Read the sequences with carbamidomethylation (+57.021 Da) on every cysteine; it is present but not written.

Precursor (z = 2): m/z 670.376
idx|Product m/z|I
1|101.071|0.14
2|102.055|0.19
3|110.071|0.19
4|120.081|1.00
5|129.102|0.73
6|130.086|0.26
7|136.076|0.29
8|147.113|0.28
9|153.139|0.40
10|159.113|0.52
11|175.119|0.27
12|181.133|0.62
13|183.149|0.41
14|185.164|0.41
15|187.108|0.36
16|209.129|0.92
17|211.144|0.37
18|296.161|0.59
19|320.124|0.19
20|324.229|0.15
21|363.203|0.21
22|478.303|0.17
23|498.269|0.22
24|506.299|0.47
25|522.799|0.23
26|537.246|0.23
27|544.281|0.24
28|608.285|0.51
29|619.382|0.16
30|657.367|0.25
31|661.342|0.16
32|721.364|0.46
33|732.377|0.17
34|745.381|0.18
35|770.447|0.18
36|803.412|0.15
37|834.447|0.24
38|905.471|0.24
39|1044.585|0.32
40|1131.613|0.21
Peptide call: KTLYLQMSSLR
Confidence: high, 90%
Other contenders: none in contention
Share of listed intensity explained: 17% | Bonds covered: 3 of 10 | Measured neutral mass: 1338.737 Da | Residues the ladder does not order: K1-Y4, Q6-L10
Ion assignments: 101.071 [imm. Q], 136.076 [imm. Y], 175.119 [y1+], 478.303 [a4+], 506.299 [b4+], 619.382 [b5+], 721.364 [y6+], 834.447 [y7+]

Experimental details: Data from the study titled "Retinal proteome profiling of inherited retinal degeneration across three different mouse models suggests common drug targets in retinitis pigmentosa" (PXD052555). This sample is of Mus musculus origin. Recorded for this sample: material: retina; genotype: wild type; health: healthy; time: postnatal day 38; setting: dark rearing to postnatal day 28, then cyclic light rearing for 9 days; sex: male. Digestion protease: trypsin. Instrument and fragmentation method: Q Exactive, HCD.